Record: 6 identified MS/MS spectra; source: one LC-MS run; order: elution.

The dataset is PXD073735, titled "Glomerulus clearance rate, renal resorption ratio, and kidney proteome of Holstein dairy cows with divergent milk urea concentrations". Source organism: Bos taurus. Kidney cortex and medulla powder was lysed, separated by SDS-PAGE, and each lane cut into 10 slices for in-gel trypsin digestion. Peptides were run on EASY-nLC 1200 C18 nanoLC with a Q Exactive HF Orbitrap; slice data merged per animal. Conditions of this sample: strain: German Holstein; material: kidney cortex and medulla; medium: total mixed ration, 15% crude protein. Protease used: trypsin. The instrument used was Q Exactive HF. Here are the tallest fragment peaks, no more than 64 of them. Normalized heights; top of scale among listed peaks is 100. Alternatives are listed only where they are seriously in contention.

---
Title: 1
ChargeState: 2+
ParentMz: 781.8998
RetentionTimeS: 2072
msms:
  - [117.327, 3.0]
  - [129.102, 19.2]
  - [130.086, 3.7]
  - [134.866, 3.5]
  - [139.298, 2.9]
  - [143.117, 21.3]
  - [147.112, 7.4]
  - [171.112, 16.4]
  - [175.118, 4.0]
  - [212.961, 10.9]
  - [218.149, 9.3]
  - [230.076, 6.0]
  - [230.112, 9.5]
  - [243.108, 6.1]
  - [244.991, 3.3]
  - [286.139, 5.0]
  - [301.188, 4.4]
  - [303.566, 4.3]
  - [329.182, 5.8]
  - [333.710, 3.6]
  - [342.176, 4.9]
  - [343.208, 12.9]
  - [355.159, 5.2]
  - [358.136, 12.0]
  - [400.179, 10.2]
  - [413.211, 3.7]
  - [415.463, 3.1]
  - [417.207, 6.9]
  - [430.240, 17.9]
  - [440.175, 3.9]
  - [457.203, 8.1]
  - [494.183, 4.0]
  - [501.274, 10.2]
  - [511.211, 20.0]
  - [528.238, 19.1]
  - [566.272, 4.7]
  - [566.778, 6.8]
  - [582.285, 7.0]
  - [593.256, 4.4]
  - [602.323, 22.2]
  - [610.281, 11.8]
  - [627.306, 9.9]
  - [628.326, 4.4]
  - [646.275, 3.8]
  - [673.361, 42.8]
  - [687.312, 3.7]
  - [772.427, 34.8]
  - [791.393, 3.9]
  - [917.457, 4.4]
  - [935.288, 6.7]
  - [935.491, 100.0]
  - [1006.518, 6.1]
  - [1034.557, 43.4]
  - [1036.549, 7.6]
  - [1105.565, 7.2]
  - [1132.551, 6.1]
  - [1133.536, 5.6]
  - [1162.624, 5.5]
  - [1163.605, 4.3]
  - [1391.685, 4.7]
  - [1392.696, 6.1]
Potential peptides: {"AVDNQVYVATASPAR picked at isotope +1": "90%"}
Measured neutral mass: 1561.785 Da (M+1 peak) | Order taken from the database: A1-V2, P13-A14
Ion assignments: 143.12: a2, 171.11: b2, 175.12: y1, 230.08: int(DN), 243.11: int(NQ), 286.14: b3, 342.18: int(NQV), 343.21: y3, 358.14: int(DNQ), 400.18: b4, 413.21: y4-NH3, 430.24: y4, 457.20: int(VDNQ), 501.27: y5, 511.21: b5-NH3, 528.24: b5, 602.32: y6, 610.28: b6-NH3, 627.31: b6, 673.36: y7, 772.43: y8, 935.49: y9, 1034.56: y10, 1132.55: b11, 1162.62: y11, 1391.69: y13, 1392.70: y13 isotope

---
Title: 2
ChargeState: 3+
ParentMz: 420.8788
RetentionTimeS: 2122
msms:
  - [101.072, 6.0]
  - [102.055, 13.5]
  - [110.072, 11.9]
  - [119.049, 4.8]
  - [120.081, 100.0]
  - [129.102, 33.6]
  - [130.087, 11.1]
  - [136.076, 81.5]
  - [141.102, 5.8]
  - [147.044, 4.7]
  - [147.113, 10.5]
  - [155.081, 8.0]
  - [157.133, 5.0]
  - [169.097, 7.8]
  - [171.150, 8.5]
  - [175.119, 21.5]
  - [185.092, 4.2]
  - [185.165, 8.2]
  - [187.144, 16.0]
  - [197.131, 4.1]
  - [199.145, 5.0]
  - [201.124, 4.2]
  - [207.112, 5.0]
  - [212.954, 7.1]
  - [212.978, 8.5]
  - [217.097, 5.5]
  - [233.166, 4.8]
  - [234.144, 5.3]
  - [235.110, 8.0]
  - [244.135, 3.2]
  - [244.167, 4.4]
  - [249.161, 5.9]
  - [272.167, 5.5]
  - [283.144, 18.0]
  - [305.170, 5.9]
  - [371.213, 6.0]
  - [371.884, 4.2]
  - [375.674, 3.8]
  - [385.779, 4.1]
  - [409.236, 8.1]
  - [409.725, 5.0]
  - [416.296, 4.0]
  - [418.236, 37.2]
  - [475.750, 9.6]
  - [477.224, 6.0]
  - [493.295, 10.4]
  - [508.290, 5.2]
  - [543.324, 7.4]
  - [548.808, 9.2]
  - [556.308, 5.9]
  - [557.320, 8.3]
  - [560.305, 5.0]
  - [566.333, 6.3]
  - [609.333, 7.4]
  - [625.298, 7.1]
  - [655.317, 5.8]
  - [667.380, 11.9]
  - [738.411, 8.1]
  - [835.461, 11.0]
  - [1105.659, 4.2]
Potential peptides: {"YFDPATGKFSK": "99%"}
Mass error: -3.2 ppm | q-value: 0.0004 | Protein's organism: Bos taurus | Measured neutral mass: 1259.615 Da | Order taken from the database: Y1-F2, G7-F9
Ion assignments: 120.08: imm(F), 129.10: y1-H2O, 130.09: y1-NH3, 136.08: imm(Y), 141.10: int(PA-CO), 147.11: y1, 169.10: int(PA), 207.11: int(FS-CO), 217.10: int(FS-H2O), 234.14: y2, 235.11: int(FS), 283.14: a2, 409.24: y8-H2O++, 409.73: y8-NH3++, 418.24: y8++, 475.75: y9++, 566.33: y5, 667.38: y6, 738.41: y7, 835.46: y8

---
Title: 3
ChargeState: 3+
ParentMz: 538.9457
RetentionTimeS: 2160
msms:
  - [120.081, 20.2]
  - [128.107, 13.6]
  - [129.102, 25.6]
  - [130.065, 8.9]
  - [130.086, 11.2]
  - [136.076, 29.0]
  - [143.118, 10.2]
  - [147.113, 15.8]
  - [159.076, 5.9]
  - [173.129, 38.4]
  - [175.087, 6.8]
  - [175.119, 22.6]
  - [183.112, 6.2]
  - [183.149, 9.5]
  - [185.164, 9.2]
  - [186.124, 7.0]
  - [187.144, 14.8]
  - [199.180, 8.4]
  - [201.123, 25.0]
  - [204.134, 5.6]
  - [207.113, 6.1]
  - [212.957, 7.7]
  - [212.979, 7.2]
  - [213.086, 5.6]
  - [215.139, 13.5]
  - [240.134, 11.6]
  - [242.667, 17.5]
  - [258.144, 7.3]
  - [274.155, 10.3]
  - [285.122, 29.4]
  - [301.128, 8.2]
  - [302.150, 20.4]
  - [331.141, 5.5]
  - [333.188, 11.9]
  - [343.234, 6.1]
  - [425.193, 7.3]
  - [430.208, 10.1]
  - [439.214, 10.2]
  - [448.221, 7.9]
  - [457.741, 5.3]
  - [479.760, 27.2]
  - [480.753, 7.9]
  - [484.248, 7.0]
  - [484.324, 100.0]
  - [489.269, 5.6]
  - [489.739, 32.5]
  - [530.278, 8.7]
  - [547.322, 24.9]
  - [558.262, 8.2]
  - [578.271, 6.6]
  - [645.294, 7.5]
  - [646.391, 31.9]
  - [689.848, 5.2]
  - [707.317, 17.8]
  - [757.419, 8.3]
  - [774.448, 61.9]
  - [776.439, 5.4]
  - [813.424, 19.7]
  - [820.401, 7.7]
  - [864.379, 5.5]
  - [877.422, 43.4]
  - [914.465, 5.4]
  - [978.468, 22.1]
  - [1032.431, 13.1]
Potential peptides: {"YHSGLSTGDNVPIVR": "90%"}
Mass error: -0.6 ppm | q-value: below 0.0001 | Measured neutral mass: 1613.815 Da | Order taken from the database: Y1-H2, S3-L5, T7-N10, P12-V14
Ion assignments: 136.08: imm(Y), 175.12: y1, 240.13: int(SGL-H2O), 242.67: y4++, 258.14: int(SGL), 301.13: b2, 484.32: y4, 558.26: b5, 645.29: b6, 1032.43: b10

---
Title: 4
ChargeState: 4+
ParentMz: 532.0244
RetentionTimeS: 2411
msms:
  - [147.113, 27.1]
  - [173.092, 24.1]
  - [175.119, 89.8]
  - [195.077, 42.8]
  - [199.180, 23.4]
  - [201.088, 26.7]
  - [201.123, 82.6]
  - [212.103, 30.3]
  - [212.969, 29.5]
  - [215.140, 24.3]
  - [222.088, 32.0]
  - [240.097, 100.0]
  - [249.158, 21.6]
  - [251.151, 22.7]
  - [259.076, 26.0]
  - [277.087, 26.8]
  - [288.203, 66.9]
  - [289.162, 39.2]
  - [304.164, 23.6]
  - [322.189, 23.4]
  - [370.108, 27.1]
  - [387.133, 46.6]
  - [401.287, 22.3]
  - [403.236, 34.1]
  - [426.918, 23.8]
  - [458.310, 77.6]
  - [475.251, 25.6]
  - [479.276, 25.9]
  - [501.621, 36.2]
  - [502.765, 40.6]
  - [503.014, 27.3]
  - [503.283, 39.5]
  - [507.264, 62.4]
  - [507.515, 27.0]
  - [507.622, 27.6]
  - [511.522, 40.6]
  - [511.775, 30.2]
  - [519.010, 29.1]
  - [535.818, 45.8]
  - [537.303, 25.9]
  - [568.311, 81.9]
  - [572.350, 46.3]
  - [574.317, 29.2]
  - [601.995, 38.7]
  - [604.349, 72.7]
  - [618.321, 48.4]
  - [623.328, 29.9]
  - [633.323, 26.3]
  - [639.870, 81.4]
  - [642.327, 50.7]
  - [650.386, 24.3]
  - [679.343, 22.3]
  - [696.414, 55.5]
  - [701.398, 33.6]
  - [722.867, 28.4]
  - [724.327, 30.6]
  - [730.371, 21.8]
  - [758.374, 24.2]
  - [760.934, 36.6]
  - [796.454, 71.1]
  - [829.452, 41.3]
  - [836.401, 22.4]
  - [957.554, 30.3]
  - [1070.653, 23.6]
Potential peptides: {"EQM[Oxidation]EAEIAHLKQENGILR": "99%"}
Mass error: +2.4 ppm | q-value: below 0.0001 | Protein's organism: Bos taurus | Measured neutral mass: 2124.068 Da | Order taken from the database: E1-Q2
Ion assignments: 173.09: int(EA-CO), 175.12: y1, 201.09: int(EA), 240.10: b2-H2O, 251.15: int(HL), 259.08: int(M[Oxidation]E-H2O), 277.09: int(M[Oxidation]E), 288.20: y2, 322.19: int(IAH), 387.13: b3-H2O, 401.29: y3, 403.24: y10+++, 426.92: y11+++, 458.31: y4, 479.28: y8++, 507.62: y13+++, 535.82: y9++, 572.35: y5, 574.32: y15+++, 604.35: y10++, 623.33: y16+++, 639.87: y11++, 696.41: y12++, 701.40: y6, 760.93: y13++, 796.45: y14++, 829.45: y7, 957.55: y8

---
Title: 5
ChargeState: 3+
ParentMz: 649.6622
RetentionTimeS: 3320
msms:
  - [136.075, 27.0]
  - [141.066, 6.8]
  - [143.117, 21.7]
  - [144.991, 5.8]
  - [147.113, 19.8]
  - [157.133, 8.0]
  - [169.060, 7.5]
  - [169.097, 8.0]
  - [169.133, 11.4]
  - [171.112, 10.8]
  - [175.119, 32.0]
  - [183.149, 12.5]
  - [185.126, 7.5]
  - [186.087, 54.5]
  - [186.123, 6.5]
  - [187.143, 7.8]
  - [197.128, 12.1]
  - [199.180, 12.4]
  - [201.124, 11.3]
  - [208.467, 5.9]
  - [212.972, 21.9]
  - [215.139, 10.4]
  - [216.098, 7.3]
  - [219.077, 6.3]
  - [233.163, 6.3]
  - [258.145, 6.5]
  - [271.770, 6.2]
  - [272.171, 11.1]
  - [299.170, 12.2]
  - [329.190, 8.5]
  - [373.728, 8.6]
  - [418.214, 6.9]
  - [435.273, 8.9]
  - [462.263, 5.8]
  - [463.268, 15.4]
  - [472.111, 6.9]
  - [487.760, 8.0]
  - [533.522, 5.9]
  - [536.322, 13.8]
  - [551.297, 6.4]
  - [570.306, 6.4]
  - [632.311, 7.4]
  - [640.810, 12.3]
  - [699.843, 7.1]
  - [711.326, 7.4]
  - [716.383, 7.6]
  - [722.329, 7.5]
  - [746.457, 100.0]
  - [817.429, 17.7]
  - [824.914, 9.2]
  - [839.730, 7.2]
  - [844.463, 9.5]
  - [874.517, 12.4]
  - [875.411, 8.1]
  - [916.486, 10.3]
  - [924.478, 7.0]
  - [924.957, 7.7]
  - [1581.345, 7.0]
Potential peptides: {"ANIGDAQAM[Oxidation]GQQPITFLR": "90%"}
Mass error: -1.7 ppm | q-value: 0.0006 | Protein's organism: Bos taurus | Measured neutral mass: 1945.965 Da | Order taken from the database: A1-N2, G4-Q11, P13-I14, F16-L17
Ion assignments: 169.06: b2-NH3, 175.12: y1, 186.09: b2, 299.17: b3, 373.73: y6++, 435.27: y3, 536.32: y4, 746.46: y6, 824.91: y15++, 874.52: y7

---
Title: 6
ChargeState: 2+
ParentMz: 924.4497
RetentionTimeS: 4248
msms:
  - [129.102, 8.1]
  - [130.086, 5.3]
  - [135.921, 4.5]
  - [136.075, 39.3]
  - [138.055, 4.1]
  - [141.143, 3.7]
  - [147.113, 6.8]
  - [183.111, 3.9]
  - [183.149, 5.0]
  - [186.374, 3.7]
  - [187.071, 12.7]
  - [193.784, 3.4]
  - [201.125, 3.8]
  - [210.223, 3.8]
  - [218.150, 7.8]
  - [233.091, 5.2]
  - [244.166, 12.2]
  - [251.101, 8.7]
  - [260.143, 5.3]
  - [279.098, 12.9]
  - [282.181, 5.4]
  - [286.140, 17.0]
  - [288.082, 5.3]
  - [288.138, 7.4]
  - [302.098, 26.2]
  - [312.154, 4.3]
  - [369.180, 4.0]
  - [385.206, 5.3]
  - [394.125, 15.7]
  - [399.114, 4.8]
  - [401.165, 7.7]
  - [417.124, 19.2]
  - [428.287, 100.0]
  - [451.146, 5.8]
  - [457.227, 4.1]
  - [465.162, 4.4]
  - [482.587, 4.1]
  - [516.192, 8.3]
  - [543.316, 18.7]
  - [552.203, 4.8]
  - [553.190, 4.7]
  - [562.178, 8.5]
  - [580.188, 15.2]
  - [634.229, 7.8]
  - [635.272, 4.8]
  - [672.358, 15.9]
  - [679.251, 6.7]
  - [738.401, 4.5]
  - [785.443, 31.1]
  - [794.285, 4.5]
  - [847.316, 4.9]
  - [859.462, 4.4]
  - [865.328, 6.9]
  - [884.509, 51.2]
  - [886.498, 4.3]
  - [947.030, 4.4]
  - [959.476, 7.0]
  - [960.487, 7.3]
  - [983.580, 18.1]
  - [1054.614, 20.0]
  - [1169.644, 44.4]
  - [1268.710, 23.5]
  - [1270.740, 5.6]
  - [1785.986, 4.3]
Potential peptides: {"YDDGEVDAVVLEDPLAK": "99%"}
Mass error: +0.7 ppm | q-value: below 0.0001 | Protein's organism: Bos taurus | Measured neutral mass: 1846.885 Da | Order taken from the database: Y1-D2, P14-L15
Ion assignments: 129.10: y1-H2O, 130.09: y1-NH3, 136.08: imm(Y), 147.11: y1, 187.07: int(GE), 201.13: y2-NH3, 218.15: y2, 251.10: a2, 279.10: b2, 282.18: int(PLA), 286.14: int(GEV), 288.08: int(DDG), 302.10: int(DGE), 385.21: int(VDAV), 394.13: b3, 401.17: int(DGEV), 417.12: int(DDGE), 428.29: y4, 451.15: b4, 457.23: int(VLED), 543.32: y5, 562.18: b5-H2O, 580.19: b5, 672.36: y6, 679.25: b6, 785.44: y7, 794.29: b7, 847.32: b8-H2O, 865.33: b8, 884.51: y8, 983.58: y9, 1054.61: y10, 1169.64: y11, 1268.71: y12